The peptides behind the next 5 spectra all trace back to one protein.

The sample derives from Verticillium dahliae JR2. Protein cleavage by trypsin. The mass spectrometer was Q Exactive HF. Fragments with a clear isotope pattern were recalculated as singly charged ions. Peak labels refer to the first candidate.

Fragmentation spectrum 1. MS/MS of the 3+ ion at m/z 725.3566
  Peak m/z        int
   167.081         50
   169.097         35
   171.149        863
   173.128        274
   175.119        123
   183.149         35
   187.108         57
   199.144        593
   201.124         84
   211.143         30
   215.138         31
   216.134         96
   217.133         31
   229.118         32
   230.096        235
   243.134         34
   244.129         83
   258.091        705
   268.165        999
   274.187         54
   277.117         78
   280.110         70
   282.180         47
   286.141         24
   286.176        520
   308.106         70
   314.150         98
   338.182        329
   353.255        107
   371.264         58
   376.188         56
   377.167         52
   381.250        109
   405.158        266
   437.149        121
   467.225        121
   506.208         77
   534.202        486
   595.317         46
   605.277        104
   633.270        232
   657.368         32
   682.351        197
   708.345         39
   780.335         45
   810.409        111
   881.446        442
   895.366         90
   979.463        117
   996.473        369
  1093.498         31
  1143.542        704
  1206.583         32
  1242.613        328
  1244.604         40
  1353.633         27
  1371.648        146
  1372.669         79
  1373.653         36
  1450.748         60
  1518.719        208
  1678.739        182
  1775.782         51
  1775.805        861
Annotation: {"y1": 175.119, "y2": 338.182, "y3": 467.225, "y4": 595.317, "y5": 682.351, "y6": 810.409, "y7": 881.446, "y8": 996.473, "y9": 1143.542, "y10": 1242.613, "y11": 1371.648, "y12": 1518.719, "y13": 1678.739, "y14": 1775.805, "b2": 199.144, "b3": 286.176, "y11-H2O": 1353.633, "b3-H2O": 268.165, "b4-H2O": 381.250, "a2": 171.149, "int. VS-H2O": 169.097, "int. SI-CO": 173.128, "int. IP-CO": 183.149, "int. VS": 187.108, "int. SI": 201.124, "int. IP": 211.143, "int. SK": 216.134, "int. EV": 229.118, "int. PC[+57.0215]-CO": 230.096, "int. PC[+57.0215]": 258.091, "int. FE": 277.117, "int. C[+57.0215]F-CO": 280.110, "int. C[+57.0215]F": 308.106, "int. FEV": 376.188, "int. PC[+57.0215]F": 405.158, "int. C[+57.0215]FE": 437.149, "int. PC[+57.0215]FE": 534.202, "int. PC[+57.0215]FEV": 633.270, "int. PC[+57.0215]FEVF": 780.335}
First choice: VVSIPC[+57.0215]FEVFDAQSKEYR 99%

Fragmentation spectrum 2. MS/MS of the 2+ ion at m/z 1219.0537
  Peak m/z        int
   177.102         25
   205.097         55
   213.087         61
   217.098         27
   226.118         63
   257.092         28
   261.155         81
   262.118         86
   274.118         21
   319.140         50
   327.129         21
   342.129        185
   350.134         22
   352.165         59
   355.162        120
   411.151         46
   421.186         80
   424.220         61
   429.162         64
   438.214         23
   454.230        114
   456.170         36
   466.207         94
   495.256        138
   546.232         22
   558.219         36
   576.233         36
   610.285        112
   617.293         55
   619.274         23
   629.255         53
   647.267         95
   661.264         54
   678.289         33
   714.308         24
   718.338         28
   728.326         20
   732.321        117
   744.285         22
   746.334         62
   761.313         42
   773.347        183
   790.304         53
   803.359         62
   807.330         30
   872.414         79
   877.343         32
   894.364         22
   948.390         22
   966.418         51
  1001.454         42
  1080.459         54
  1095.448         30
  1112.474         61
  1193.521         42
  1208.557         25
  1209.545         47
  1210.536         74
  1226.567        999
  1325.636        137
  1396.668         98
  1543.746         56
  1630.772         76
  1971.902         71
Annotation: {"y2": 261.155, "y3": 424.220, "y4": 495.256, "y5": 610.285, "y6": 773.347, "y7": 872.414, "y8": 1001.454, "y10": 1226.567, "y11": 1325.636, "y12": 1396.668, "y13": 1543.746, "y14": 1630.772, "y17": 1971.902, "b2": 205.097, "b3": 352.165, "b4": 466.207, "b6": 678.289, "b7": 807.330, "b8": 894.364, "b10": 1112.474, "y10-H2O": 1208.557, "y10-NH3": 1209.545, "b5-NH3": 546.232, "b6-NH3": 661.264, "b7-NH3": 790.304, "b8-NH3": 877.343, "b10-NH3": 1095.448, "b11-H2O": 1193.521, "a2": 177.102, "a4": 438.214, "prec-NH3++": 1210.536, "int. PD": 213.087, "int. PQ": 226.118, "int. FN": 262.118, "int. GFN": 319.140, "int. NPD": 327.129, "int. PDE": 342.129, "int. YDA": 350.134, "int. PQE": 355.162, "int. PDES": 429.162, "int. VPQE": 454.230, "int. NPDE": 456.170, "int. PDESF": 576.233, "int. PQEVY": 617.293, "int. PDESFA": 647.267, "int. PQEVYD": 732.321}
First choice: FGFNPDESFAVPQEVYDAYNK 99%

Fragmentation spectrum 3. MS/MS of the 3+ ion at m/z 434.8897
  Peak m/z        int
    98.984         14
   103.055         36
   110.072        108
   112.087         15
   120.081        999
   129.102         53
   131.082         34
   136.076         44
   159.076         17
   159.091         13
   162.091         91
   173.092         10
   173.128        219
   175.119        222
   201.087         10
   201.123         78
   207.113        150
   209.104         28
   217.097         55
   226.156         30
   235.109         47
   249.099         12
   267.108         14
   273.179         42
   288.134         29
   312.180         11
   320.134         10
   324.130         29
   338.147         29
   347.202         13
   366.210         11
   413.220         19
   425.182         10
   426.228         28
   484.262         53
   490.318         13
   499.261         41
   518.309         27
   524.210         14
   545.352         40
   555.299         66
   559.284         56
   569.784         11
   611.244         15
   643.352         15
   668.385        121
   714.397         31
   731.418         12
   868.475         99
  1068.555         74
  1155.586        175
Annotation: {"y1": 175.119, "y4": 545.352, "y4++": 273.179, "y6": 731.418, "y6++": 366.210, "y7": 868.475, "y8++": 499.261, "y9": 1068.555, "y10": 1155.586, "b2": 235.109, "y5-NH3": 643.352, "y6-NH3": 714.397, "y7-NH3++": 426.228, "y10-NH3++": 569.784, "b2-H2O": 217.097, "b3-H2O": 288.134, "a2": 207.113, "int. SA-CO": 131.082, "int. SA": 159.076, "int. AE-CO": 173.092, "int. AE": 201.087, "int. HA": 209.104, "int. EH-H2O": 249.099, "int. EH": 267.108, "int. AEH-H2O": 320.134, "int. HAD": 324.130, "int. AEH": 338.147, "imm H": 110.072, "imm R-NH3": 112.087, "imm F": 120.081}
First choice: FSAEHADLTRR 99%

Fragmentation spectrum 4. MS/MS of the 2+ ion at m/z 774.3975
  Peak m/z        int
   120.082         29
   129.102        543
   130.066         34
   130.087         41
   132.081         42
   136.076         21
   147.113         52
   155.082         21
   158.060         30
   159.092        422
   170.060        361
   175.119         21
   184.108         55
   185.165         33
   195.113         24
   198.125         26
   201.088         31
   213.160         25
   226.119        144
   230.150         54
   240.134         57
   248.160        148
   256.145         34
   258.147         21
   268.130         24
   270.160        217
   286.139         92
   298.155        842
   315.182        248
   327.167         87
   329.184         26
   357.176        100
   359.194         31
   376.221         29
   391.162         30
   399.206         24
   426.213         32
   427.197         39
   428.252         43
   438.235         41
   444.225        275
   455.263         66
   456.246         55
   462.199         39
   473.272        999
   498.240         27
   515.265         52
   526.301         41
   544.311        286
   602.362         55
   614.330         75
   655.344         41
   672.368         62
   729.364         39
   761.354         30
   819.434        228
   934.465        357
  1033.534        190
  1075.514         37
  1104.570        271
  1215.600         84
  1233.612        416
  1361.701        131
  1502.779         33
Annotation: {"y1": 147.113, "y2": 248.160, "y3": 376.221, "y4": 473.272, "y5": 544.311, "y6": 672.368, "y7": 819.434, "y8": 934.465, "y9": 1033.534, "y10": 1104.570, "y11": 1233.612, "y12": 1361.701, "b2": 315.182, "b3": 444.225, "b4": 515.265, "b5": 614.330, "b6": 729.364, "b9": 1075.514, "y1-H2O": 129.102, "y1-NH3": 130.087, "y2-H2O": 230.150, "y3-NH3": 359.194, "y4-H2O": 455.263, "y4-NH3": 456.246, "y5-H2O": 526.301, "y6-NH3": 655.344, "y11-H2O": 1215.600, "b2-NH3": 298.155, "b3-H2O": 426.213, "b3-NH3": 427.197, "b4-NH3": 498.240, "int. PQ-CO": 198.125, "int. EA": 201.088, "int. PQ": 226.119, "int. KE-H2O": 240.134, "int. KE": 258.147, "int. AVD": 286.139, "int. PQT": 327.167, "int. KEA": 329.184, "int. DFQ": 391.162, "int. KEAV": 428.252, "int. DFQA": 462.199, "imm F": 120.082, "imm W": 159.092}
First choice: WKEAVDFQAPQTK 99%

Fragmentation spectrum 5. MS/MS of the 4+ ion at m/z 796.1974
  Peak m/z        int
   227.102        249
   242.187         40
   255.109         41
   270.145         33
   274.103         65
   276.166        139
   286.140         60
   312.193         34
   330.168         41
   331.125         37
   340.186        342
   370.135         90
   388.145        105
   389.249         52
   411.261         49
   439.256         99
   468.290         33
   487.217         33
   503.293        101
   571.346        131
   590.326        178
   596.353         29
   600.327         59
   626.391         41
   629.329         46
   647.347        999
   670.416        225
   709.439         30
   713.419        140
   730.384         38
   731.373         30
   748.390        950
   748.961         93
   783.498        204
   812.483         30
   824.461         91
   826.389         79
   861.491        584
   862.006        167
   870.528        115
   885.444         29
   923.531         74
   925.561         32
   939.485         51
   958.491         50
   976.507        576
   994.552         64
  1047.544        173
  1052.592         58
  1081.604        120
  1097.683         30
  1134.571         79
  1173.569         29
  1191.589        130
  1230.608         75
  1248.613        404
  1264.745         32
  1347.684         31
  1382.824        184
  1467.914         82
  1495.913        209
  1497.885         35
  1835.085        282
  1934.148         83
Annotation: {"y2": 276.166, "y3": 389.249, "y4": 503.293, "y5": 590.326, "y6": 647.347, "y7": 748.390, "y8": 861.491, "y9": 976.507, "y10": 1047.544, "y11": 1134.571, "y12": 1191.589, "y13": 1248.613, "y14": 1347.684, "b2": 242.187, "b5": 571.346, "b6": 670.416, "b7": 783.498, "b8": 870.528, "b10": 1097.683, "b13": 1382.824, "b14": 1495.913, "b17": 1835.085, "b18": 1934.148, "y6-H2O": 629.329, "y7-H2O": 730.384, "y7-NH3": 731.373, "y9-H2O": 958.491, "y12-H2O": 1173.569, "y13-H2O": 1230.608, "b3-NH3": 312.193, "a14": 1467.914, "int. PE": 227.102, "int. SAD": 274.103, "int. VEG": 286.140, "int. LSE": 330.168, "int. GSAD": 331.125, "int. LPE": 340.186, "int. VLPE": 439.256}
First choice: KLSEIVLSKVEGVLPELVGGSADLTGSNLTR 99%

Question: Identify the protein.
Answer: Transketolase (BJF96_g2608, A0A2J8FS45).

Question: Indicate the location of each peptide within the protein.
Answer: FGFNPDESFAVPQEVYDAYNK (280-300), FSAEHADLTRR (323-333), KLSEIVLSKVEGVLPELVGGSADLTGSNLTR (360-390), WKEAVDFQAPQTK (391-403), VVSIPCFEVFDAQSKEYR (585-602).

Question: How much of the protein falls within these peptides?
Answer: 94 of 685 residues (14%).